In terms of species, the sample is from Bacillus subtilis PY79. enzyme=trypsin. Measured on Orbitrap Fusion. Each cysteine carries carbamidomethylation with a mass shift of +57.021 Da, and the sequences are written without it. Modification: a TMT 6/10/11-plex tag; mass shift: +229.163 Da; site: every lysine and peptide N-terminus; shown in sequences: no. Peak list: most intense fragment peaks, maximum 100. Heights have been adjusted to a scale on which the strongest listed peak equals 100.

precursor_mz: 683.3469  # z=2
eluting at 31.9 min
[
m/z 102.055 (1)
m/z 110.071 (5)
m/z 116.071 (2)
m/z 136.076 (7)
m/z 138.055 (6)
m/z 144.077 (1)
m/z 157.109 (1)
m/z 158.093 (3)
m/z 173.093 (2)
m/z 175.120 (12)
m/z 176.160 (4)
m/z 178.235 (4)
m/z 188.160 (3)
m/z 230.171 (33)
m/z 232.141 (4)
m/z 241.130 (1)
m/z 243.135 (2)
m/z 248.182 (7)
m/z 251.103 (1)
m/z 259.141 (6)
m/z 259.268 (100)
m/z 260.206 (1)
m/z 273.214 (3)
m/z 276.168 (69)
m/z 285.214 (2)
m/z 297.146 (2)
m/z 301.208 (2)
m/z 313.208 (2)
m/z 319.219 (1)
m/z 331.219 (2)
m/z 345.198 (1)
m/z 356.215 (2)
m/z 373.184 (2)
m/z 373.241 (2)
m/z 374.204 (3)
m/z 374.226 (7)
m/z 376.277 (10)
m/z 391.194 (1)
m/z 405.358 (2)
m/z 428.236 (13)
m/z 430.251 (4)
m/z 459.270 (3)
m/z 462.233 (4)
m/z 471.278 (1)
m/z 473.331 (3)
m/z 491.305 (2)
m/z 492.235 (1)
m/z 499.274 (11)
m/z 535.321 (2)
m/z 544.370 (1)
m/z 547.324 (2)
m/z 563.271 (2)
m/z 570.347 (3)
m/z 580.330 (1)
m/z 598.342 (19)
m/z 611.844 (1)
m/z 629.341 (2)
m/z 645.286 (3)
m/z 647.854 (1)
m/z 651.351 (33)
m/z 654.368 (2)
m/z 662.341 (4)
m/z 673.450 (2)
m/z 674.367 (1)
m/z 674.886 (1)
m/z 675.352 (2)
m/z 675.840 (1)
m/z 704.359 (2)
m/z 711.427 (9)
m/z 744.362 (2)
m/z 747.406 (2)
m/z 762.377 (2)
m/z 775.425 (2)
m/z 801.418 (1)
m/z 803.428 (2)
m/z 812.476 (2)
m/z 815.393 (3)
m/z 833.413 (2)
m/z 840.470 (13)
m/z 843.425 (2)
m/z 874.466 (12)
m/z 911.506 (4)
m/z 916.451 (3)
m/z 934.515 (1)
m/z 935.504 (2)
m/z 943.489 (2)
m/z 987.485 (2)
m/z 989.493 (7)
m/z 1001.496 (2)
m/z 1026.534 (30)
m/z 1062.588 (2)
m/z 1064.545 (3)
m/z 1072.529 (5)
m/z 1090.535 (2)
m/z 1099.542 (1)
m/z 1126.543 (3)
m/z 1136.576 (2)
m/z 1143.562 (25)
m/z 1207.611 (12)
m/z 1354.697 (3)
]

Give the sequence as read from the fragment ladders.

Charge 2+ and m/z 683.3469 put the neutral mass of the precursor at 1364.679 Da.

The y ladder begins at 19.018 (water plus a proton) and is read from the C-terminus:
y1 175.120: +156.102 = R
y2 276.168: +101.048 = T
y3 391.194: +115.026 = D
y4 462.233: +71.039 = A
y6 704.359: +242.126 = a gap that may be E + L/I (this step gives no order)
y7 803.428: +99.069 = V
y8 874.466: +71.038 = A
y9 989.493: +115.027 = D
What remains between the final y ion and the whole peptide (MH+)? 376.19 = M(+15.99) with the terminal +229.16

b series, read from the N-terminus, beginning at a proton (1.007):
b2 492.235: +491.228 = a gap that may be D + M(+15.99), or M + M, after taking off the terminal +229.16 (this step gives no order)
b3 563.271: +71.036 = A
b4 662.341: +99.070 = V
b5 775.425: +113.084 = L/I
b? 1090.535: +315.110 = a gap that may be E + W (this step gives no order)
From the final b ion to the whole peptide (MH+ minus water): 257.14 = a gap that may be R + T (this step gives no order)

Given the precursor mass, the b ion at 775.425 and the y ion at 462.233 break bonds that are 129.04 apart: E

Calculated mass 1364.681 Da; matched peptide M[+15.9949]DAVLEADTR. The mass differences alone cannot distinguish L from I.

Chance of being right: 99%
Matched peaks: y2 at 276.168 | p-CH4SO++ at 651.351 | cleaved tag at 230.171 | b8-CH4SO at 1026.534 | b4-CH4SO at 598.342 | b2-CH4SO at 428.236 | b6-CH4SO at 840.470 | y8 at 874.466 | y1 at 175.120 | b3-CH4SO at 499.274 | b5-CH4SO at 711.427 | y9 at 989.493 | y2-NH3 at 259.141 | b8-H2O at 1072.529 | b4 at 662.341 | b7-CH4SO at 911.506 | y4 at 462.233 | y1-NH3 at 158.093 | b3 at 563.271 | b5 at 775.425 | b8 at 1090.535 | y7 at 803.428 | y3-H2O at 373.184 | y6 at 704.359 | Imm-E at 102.055 | b2 at 492.235 | y3 at 391.194 | y1-H2O at 157.109